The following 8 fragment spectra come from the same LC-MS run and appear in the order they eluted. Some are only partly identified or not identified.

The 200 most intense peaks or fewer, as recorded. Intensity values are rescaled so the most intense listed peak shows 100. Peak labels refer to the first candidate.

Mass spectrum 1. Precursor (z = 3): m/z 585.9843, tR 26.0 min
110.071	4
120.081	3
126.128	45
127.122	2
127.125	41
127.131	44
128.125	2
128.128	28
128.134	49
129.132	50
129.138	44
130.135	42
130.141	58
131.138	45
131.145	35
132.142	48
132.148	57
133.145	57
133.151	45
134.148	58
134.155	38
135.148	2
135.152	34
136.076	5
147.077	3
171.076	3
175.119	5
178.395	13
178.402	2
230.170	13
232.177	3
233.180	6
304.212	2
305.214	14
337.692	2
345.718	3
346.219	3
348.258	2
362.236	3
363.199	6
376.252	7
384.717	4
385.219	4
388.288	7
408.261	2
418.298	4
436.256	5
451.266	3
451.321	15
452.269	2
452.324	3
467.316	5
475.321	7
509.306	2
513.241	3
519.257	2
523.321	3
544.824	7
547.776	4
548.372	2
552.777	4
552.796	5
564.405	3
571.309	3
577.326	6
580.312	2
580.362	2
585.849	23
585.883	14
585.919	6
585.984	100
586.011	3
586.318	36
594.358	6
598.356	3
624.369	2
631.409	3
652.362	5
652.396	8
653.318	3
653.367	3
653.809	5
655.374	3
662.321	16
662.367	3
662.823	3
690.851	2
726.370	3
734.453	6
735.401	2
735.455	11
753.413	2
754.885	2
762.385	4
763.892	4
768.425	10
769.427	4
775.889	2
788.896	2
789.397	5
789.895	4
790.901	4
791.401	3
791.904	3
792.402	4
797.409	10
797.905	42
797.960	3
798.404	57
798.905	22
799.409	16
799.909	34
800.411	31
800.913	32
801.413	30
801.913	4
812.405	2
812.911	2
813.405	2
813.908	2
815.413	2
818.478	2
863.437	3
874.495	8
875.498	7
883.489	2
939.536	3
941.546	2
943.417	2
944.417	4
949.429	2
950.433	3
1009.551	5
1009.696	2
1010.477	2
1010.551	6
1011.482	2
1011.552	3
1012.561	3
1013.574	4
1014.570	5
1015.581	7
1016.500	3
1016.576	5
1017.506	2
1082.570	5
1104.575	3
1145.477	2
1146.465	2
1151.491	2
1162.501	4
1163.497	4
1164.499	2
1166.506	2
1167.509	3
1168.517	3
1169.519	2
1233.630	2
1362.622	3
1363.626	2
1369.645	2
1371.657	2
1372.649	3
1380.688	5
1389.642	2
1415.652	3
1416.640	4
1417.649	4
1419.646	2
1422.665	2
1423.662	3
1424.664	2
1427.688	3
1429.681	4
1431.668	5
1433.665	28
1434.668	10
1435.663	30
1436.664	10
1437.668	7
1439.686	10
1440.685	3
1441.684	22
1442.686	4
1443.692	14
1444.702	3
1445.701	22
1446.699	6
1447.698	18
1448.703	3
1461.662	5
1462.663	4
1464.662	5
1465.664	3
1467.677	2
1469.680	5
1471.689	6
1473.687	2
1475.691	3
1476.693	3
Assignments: y1 +K(+304.21) 451.321; y3 +SN 652.396; y7 1104.575; y7++ 552.796; y8 +E 1233.630; y9 +F 1380.688; y9++ 690.851; b1 +(+304.21)-A 376.252; b2 +F 523.321; b3 +E 652.362; b4 +T 753.413; b4-H2O 735.401; a1 348.258; a3 624.369; parent-NH3+++ 580.312; parent+++ 585.984; F immonium 120.081; cleaved tag 305.214; reporter ion 126.128; reporter ion 127.122; reporter ion 127.125; reporter ion 127.131; reporter ion 128.125; reporter ion 128.128; reporter ion 128.134; reporter ion 129.132; reporter ion 129.138; reporter ion 130.135; reporter ion 130.141; reporter ion 131.138; reporter ion 131.145; reporter ion 132.142; reporter ion 132.148; reporter ion 133.145; reporter ion 133.151; reporter ion 134.148; reporter ion 134.155; reporter ion 135.148; reporter ion 135.152; y1 13C 452.324; parent+++ 13C 586.318; b3 13C 653.367
First choice: (+304.21)-AFETLTDSNK(+304.21) plus a sodium ion in place of a proton (+21.982 Da), site not determined (0.40)
Precursor neutral mass: 1754.931 Da

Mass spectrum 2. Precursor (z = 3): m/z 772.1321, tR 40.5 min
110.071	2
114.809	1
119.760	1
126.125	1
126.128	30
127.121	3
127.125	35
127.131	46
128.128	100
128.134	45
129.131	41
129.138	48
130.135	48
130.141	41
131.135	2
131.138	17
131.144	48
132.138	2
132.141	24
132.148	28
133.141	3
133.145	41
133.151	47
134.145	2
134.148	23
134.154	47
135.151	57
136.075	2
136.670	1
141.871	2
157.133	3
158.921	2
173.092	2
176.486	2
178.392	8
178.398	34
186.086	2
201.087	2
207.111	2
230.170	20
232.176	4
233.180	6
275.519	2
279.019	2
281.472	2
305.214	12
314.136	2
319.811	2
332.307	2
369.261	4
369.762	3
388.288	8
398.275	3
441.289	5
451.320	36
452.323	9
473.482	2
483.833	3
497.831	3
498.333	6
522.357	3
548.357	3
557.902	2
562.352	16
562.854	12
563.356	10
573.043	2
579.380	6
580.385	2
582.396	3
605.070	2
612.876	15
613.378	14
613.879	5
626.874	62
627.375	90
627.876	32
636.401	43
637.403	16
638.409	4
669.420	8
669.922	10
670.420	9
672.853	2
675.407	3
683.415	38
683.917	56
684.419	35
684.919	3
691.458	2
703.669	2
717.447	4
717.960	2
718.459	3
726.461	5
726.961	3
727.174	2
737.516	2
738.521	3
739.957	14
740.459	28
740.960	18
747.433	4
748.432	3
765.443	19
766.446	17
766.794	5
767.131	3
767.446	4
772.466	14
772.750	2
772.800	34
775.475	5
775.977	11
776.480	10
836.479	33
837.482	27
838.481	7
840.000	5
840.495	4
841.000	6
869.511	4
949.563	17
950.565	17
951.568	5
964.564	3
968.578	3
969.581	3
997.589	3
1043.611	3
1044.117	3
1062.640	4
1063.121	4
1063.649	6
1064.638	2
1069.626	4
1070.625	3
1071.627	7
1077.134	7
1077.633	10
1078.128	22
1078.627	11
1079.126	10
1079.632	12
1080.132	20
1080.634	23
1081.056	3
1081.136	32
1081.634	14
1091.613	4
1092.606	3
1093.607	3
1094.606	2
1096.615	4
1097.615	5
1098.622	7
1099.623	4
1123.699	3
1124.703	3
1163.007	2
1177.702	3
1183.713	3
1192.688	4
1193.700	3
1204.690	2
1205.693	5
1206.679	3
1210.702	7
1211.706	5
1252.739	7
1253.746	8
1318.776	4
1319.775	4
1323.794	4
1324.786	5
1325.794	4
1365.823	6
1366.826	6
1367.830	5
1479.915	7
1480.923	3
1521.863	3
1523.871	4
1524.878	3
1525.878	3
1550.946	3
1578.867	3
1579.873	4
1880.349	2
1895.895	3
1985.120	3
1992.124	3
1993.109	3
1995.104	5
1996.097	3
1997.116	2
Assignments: y1 +K(+304.21) 451.320; y2 +Q 579.380; y3 +G 636.401; y4 +E 765.443; y5 +A 836.479; y6 +I 949.563; y7 +I 1062.640; b1 +(+304.21)-K(+304.21) 737.516; b1++ 369.261; b3++ +GS 441.289; b4++ +L 497.831; b5 +E 1123.699; b5++ 562.352; b6 +E 1252.739; b6++ 626.874; b7 +I 1365.823; b7++ 683.415; b8++ +I 739.957; b9++ +A 775.475; b10++ +E 840.000; y4-H2O 747.433; cleaved tag 305.214; reporter ion 126.125; reporter ion 126.128; reporter ion 127.121; reporter ion 127.125; reporter ion 127.131; reporter ion 128.128; reporter ion 128.134; reporter ion 129.131; reporter ion 129.138; reporter ion 130.135; reporter ion 130.141; reporter ion 131.135; reporter ion 131.138; reporter ion 131.144; reporter ion 132.138; reporter ion 132.141; reporter ion 132.148; reporter ion 133.141; reporter ion 133.145; reporter ion 133.151; reporter ion 134.145; reporter ion 134.148; reporter ion 134.154; reporter ion 135.151; b1++ 13C 369.762; y1 13C 452.323; b5++ 13C 562.854; b5++ 13C2 563.356; y2 13C 580.385; b6++ 13C 627.375; b6++ 13C2 627.876; y3 13C 637.403; y3 13C2 638.409; b7++ 13C 683.917; b7++ 13C2 684.419; b7++ 13C3 684.919; y4-H2O 13C 748.432; y4 13C 766.446; y4 13C2 767.446; y5 13C 837.482; y5 13C2 838.481; b10++ 13C 840.495; b10++ 13C2 841.000; y6 13C 950.565; y6 13C2 951.568; b5 13C 1124.703; b6 13C 1253.746; b7 13C 1366.826; b7 13C2 1367.830
First choice: (+304.21)-K(+304.21)GSLEEIIAEGQK(+304.21) (0.99)
Modified residues: a TMTpro tag on the N-terminus, a TMTpro tag on K1 and a TMTpro tag on K13 | Formula: C84[13C]21H179N19[15N]6O31 | From protein: Large ribosomal subunit protein P2B (RPP2B, P02400) | Species: Saccharomyces cerevisiae | Precursor neutral mass: 2313.374 Da | Specificity: one end was not made by the enzyme

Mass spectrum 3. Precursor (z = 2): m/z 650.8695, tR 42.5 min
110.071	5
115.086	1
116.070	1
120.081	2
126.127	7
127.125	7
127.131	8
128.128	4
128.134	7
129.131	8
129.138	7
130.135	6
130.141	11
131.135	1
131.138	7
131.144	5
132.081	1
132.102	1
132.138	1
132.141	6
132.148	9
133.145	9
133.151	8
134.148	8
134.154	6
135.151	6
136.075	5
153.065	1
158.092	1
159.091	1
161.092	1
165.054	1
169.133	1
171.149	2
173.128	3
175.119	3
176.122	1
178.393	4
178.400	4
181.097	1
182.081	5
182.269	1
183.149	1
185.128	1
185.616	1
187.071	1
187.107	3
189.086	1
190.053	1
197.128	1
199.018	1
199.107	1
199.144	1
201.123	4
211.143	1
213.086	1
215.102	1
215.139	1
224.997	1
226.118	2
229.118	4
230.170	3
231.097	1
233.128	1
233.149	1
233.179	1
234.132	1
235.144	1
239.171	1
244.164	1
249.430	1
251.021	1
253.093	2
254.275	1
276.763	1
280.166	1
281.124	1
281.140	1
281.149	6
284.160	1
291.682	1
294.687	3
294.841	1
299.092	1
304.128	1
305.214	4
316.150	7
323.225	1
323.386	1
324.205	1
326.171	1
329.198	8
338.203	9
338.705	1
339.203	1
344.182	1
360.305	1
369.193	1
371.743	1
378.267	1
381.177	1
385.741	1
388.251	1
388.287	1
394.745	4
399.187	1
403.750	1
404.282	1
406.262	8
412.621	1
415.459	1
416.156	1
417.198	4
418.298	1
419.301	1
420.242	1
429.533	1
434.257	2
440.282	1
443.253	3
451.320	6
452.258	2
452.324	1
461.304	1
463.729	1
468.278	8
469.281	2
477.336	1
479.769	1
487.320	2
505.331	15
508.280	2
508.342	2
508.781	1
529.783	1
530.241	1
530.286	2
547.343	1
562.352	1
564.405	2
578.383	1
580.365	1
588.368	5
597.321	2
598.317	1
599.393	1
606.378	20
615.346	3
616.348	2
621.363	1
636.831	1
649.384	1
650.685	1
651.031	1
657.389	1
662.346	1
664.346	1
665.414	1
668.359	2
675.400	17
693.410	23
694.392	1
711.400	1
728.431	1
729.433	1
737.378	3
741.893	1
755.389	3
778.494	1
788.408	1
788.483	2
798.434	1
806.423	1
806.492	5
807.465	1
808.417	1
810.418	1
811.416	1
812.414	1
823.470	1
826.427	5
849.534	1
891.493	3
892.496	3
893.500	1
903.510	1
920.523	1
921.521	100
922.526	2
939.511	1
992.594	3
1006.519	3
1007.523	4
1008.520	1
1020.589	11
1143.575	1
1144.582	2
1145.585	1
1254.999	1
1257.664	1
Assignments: y1 +Y 182.081; y2 +V 281.149; b1 +(+304.21)-T 406.262; b2 +V 505.331; b3 +T 606.378; b4 +S 693.410; b5 +L 806.492; b6 +D 921.521; b7 +V 1020.589; b2-H2O 487.320; b3-H2O 588.368; b4-H2O 675.400; b5-H2O 788.483; b6-H2O 903.510; a1 378.267; a2 477.336; a3 578.383; a4 665.414; a5 778.494; a7 992.594; TS-CO internal 161.092; VV-CO internal 171.149; VT-CO internal 173.128; DV-CO internal 187.107; TS internal 189.086; VV internal 199.144; VT internal 201.123; DV internal 215.102; LD internal 229.118; SLD internal 316.150; TSLD internal 417.198; Y immonium 136.075; cleaved tag 305.214; reporter ion 126.127; reporter ion 127.125; reporter ion 127.131; reporter ion 128.128; reporter ion 128.134; reporter ion 129.131; reporter ion 129.138; reporter ion 130.135; reporter ion 130.141; reporter ion 131.135; reporter ion 131.138; reporter ion 131.144; reporter ion 132.138; reporter ion 132.141; reporter ion 132.148; reporter ion 133.145; reporter ion 133.151; reporter ion 134.148; reporter ion 134.154; reporter ion 135.151; b6 13C 922.526
First choice: (+304.21)-TVTSLDVVY (0.99)
Modified residues: a TMTpro tag on the N-terminus | Formula: C53[13C]7H98N10[15N]2O19 | From protein: Histone H4 (HHF1, P02309) | Species: Saccharomyces cerevisiae | Precursor neutral mass: 1299.724 Da | Specificity: one end was not made by the enzyme

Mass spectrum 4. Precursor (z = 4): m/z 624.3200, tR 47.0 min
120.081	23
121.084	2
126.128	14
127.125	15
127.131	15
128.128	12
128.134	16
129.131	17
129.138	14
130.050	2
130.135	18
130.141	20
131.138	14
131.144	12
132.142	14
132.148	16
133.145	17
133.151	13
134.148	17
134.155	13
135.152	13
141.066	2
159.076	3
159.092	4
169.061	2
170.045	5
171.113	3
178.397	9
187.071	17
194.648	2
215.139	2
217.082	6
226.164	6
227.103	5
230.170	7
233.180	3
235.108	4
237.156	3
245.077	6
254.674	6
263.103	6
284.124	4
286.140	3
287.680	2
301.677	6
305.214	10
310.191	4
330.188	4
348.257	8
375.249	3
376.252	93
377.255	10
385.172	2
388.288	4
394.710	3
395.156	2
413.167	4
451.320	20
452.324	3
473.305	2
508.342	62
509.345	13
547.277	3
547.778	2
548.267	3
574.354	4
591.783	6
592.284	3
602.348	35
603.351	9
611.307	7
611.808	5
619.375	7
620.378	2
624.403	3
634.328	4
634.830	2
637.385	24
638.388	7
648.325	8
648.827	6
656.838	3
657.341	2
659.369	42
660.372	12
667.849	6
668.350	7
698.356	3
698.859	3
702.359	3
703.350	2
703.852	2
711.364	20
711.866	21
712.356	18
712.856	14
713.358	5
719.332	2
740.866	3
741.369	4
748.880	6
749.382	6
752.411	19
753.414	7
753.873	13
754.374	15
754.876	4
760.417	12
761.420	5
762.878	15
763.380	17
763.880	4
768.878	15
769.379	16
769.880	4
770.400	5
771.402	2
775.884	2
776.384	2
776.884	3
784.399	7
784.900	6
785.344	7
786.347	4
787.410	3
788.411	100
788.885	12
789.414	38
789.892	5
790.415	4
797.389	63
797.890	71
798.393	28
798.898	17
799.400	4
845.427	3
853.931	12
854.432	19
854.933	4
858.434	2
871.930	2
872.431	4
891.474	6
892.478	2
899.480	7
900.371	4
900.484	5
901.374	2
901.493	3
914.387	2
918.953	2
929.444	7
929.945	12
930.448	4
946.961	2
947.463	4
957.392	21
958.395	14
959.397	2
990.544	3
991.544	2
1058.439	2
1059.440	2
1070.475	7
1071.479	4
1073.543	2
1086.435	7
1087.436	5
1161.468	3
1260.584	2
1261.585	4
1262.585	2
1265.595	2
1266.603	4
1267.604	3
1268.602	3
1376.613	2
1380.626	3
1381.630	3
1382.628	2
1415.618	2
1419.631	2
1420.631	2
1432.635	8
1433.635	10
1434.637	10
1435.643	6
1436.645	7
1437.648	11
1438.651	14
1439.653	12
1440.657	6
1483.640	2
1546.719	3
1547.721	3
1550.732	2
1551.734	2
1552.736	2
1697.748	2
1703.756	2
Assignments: no ion series assigned
First choice: no reliable match
Precursor neutral mass: 2493.251 Da

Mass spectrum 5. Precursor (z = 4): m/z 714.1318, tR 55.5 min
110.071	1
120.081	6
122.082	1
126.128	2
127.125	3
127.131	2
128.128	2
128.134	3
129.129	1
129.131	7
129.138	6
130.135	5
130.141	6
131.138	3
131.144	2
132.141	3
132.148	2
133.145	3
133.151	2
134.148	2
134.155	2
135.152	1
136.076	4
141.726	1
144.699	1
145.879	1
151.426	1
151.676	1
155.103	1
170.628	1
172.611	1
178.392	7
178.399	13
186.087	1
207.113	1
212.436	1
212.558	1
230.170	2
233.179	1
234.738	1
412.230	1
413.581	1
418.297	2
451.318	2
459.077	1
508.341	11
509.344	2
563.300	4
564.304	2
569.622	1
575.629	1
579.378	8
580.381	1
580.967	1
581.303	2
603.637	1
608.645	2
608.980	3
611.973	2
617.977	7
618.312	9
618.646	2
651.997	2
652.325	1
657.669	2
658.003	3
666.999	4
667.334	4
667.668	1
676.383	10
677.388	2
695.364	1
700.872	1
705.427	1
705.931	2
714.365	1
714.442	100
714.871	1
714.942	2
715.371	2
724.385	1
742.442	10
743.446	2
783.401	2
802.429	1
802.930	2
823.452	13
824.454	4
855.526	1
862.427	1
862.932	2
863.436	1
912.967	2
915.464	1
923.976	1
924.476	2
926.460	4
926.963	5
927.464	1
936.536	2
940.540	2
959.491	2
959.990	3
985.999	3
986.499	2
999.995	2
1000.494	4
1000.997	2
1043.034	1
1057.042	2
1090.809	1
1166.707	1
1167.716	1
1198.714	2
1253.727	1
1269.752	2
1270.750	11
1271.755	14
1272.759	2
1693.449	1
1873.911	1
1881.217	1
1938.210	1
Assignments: no ion series assigned
First choice: unidentified
Precursor neutral mass: 2852.498 Da

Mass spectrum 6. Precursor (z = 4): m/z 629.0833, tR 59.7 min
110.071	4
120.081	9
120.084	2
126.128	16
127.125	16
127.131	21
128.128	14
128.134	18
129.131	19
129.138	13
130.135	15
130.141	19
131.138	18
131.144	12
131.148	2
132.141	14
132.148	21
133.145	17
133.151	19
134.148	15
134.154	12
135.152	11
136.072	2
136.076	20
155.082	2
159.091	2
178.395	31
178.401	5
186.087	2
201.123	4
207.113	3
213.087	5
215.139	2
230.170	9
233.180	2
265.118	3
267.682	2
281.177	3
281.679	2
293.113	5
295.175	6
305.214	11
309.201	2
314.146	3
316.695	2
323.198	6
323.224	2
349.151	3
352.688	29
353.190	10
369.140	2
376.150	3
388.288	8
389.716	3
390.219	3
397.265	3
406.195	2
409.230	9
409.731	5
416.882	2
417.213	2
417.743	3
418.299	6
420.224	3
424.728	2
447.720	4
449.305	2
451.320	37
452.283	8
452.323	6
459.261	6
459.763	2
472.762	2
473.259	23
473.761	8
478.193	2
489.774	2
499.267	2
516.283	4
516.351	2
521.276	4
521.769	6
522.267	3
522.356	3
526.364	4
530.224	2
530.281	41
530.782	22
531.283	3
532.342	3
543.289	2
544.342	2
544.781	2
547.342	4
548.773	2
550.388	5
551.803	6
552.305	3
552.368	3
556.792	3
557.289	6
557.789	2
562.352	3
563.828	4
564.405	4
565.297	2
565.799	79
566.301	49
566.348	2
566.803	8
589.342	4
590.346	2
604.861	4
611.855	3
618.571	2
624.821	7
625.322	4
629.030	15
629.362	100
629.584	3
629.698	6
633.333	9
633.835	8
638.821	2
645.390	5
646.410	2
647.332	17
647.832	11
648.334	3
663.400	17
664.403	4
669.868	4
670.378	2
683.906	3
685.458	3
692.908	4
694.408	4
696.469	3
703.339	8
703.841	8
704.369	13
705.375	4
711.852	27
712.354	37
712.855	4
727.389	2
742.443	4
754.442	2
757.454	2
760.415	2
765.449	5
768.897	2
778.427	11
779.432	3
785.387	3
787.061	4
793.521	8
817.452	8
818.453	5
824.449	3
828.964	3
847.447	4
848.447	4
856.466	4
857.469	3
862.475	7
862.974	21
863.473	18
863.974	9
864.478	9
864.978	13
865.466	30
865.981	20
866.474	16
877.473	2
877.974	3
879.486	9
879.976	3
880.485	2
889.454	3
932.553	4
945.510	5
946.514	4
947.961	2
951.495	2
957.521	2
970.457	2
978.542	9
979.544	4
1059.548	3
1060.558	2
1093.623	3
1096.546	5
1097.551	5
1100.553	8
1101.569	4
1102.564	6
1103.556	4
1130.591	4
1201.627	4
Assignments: y1 +K(+304.21) 451.320; y2 +T 552.368; y3 +E(-18.01) 663.400; y4 +D 778.427; y4++ 389.716; y5 +S 865.466; y6 +L 978.542; y6++ 489.774; b1 +(+304.21)-F 452.283; b2 +H 589.342; b2++ 295.175; b3 +D 704.369; b3++ 352.688; b4 +L 817.452; b4++ 409.230; b5 +Q 945.510; b5++ 473.259; b6 +N 1059.548; b6++ 530.281; b7 +A 1130.591; b7++ 565.799; b8++ +Y 647.332; b9++ +E 711.852; y2-H2O++ 267.682; y3-H2O 645.390; y3-H2O++ 323.198; y4-H2O 760.415; y5-H2O 847.447; b6-H2O++ 521.276; b6-NH3++ 521.769; b7-H2O++ 556.792; b7-NH3++ 557.289; b8-NH3++ 638.821; b9-NH3++ 703.339; NA internal 186.087; LS internal 201.123; E(-18.01)T internal 213.087; YE-CO internal 265.118; YE internal 293.113; QNA internal 314.146; NAY internal 349.151; YEI internal 406.195; NAYE internal 478.193; H immonium 110.071; F immonium 120.081; Y immonium 136.076; cleaved tag 305.214; reporter ion 126.128; reporter ion 127.125; reporter ion 127.131; reporter ion 128.128; reporter ion 128.134; reporter ion 129.131; reporter ion 129.138; reporter ion 130.135; reporter ion 130.141; reporter ion 131.138; reporter ion 131.144; reporter ion 131.148; reporter ion 132.141; reporter ion 132.148; reporter ion 133.145; reporter ion 133.151; reporter ion 134.148; reporter ion 134.154; reporter ion 135.152; b3++ 13C 353.190; y4++ 13C 390.219; b4++ 13C 409.731; y1 13C 452.323; b5++ 13C 473.761; b6-NH3++ 13C 522.267; b6++ 13C 530.782; b6++ 13C2 531.283; b7-NH3++ 13C 557.789; b7++ 13C 566.301; b7++ 13C2 566.803; b2 13C 590.346; b8++ 13C 647.832; b8++ 13C2 648.334; y3 13C 664.403; b9-NH3++ 13C 703.841; b3 13C 705.375; b9++ 13C 712.354; b9++ 13C2 712.855; y4 13C 779.432; b4 13C 818.453; y5-H2O 13C 848.447; y5 13C 866.474; b5 13C 946.514; y6 13C 979.544; b6 13C 1060.558
First choice: (+304.21)-FHDLQNAYEILSDE(-18.01)TK(+304.21) (0.85)
Modified residues: a TMTpro tag on the N-terminus, dehydration on E14 and a TMTpro tag on K16 | Formula: C101[13C]14H175N23[15N]4O35 | From protein: DnaJ homolog 1, mitochondrial (MDJ1, P35191) | Species: Saccharomyces cerevisiae | Precursor neutral mass: 2512.304 Da

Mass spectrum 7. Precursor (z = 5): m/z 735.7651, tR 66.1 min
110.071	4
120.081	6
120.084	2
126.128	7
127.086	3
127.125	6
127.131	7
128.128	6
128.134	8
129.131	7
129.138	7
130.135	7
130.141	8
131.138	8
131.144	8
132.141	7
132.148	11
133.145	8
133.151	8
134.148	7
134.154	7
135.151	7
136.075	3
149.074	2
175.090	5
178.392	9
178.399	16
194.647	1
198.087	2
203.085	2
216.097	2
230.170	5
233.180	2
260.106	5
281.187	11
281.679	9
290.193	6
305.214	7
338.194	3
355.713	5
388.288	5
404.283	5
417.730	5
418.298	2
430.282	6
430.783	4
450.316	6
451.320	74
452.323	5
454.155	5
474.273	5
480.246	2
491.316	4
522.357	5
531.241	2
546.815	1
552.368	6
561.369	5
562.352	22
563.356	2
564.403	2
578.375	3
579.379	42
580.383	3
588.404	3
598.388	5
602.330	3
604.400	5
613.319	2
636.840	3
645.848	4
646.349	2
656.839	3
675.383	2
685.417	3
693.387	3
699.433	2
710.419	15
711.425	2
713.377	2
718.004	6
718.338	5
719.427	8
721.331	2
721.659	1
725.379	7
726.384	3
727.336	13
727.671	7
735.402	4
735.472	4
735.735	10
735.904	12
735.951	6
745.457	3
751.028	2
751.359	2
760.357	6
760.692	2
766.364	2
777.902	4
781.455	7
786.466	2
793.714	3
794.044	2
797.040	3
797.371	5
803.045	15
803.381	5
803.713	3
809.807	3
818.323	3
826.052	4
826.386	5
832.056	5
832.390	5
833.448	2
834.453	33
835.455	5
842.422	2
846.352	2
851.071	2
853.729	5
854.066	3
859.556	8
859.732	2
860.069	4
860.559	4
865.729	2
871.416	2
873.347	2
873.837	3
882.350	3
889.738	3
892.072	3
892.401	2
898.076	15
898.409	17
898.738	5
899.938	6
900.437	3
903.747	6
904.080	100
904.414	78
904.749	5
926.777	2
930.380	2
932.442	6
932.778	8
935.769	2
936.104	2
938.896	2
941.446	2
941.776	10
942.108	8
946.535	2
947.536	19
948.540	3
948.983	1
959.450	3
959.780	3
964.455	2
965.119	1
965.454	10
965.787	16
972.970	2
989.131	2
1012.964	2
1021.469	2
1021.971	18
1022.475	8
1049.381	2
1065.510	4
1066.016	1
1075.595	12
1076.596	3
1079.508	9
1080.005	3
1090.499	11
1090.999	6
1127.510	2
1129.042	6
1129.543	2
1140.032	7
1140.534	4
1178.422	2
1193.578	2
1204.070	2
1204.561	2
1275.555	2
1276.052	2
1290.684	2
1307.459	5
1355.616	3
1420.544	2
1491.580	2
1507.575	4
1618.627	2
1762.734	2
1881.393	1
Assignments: no ion series assigned
First choice: no confident match
Precursor neutral mass: 3673.789 Da

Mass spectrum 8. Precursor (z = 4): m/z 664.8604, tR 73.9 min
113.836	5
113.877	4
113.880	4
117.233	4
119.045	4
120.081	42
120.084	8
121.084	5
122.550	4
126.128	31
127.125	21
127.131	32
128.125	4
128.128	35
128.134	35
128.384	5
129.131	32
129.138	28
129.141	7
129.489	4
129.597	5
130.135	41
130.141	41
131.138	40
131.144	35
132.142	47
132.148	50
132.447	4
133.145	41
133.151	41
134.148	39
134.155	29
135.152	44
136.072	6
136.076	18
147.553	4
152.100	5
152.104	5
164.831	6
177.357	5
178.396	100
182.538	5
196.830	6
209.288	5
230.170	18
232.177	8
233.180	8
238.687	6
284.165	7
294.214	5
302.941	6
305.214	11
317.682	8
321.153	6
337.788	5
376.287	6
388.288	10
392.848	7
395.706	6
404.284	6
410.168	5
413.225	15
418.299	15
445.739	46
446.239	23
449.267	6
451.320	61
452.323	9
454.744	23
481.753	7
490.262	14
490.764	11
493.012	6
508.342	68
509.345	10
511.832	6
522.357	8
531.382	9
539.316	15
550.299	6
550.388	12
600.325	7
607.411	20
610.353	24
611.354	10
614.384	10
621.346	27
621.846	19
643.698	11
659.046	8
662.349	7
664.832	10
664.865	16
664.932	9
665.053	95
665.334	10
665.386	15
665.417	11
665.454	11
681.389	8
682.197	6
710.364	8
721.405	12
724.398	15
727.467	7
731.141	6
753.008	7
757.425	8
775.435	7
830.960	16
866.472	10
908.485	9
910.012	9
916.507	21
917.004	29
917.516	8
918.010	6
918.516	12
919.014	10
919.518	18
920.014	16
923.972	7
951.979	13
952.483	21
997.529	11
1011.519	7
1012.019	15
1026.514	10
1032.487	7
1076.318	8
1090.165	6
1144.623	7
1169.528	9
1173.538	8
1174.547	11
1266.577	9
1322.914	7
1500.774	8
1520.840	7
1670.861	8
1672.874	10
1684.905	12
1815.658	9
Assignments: y1 +K(+304.21) 451.320; y2 +G 508.342; y3 +V 607.411; y8 1144.623; y9++ +P 621.346; y11++ +LS 721.405; y15++ 916.507; b2 +(+304.21)-SF 539.316; b3 +A 610.353; b4 +N 724.398; b7 +TTA 997.529; b6-H2O 908.485; parent++++ 664.865; F immonium 120.081; cleaved tag 305.214; reporter ion 126.128; reporter ion 127.125; reporter ion 127.131; reporter ion 128.125; reporter ion 128.128; reporter ion 128.134; reporter ion 129.131; reporter ion 129.138; reporter ion 129.141; reporter ion 130.135; reporter ion 130.141; reporter ion 131.138; reporter ion 131.144; reporter ion 132.142; reporter ion 132.148; reporter ion 133.145; reporter ion 133.151; reporter ion 134.148; reporter ion 134.155; reporter ion 135.152; F immonium 13C 121.084; y1 13C 452.323; y2 13C 509.345; b3 13C 611.354; y9++ 13C 621.846; y15++ 13C 917.004
First choice: (+304.21)-SFANTTAFALSPPVDGFVGK(+304.21) plus a sodium ion in place of a proton (+21.982 Da), site not determined (0.90)
From protein: Aminopeptidase Y (APE3, P37302) | Species: Saccharomyces cerevisiae | Precursor neutral mass: 2655.412 Da

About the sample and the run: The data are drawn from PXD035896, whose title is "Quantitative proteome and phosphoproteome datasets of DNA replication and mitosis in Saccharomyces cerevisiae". Species of origin: Saccharomyces cerevisiae. Cells harvested by centrifugation, rinsed with 20% TCA, digested, TMT-labelled and multiplexed; proteome and phosphopeptide-enriched fractions analysed on Orbitrap Fusion Lumos and Orbitrap Eclipse. Conditions of this sample: strain: W303; material: cells; genotype: wild type; medium: YEPD (yeast extract, peptone, glucose); method: TMT isobaric labelling. Digestion: trypsin. Precursors were fragmented using HCD.